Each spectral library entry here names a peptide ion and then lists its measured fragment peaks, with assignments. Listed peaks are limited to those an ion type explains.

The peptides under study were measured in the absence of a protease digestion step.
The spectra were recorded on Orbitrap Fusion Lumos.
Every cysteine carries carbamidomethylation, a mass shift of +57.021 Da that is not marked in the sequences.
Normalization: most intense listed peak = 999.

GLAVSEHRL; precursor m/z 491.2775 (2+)
110.071 Th / 70 imm. H
143.118 Th / 412 a2
171.112 Th / 285 b2
242.149 Th / 298 b3
288.202 Th / 30 y2
425.261 Th / 175 y3
554.302 Th / 111 y4
641.335 Th / 999 y5
740.403 Th / 536 y6
811.440 Th / 753 y7
924.521 Th / 35 y8
How sure: 99%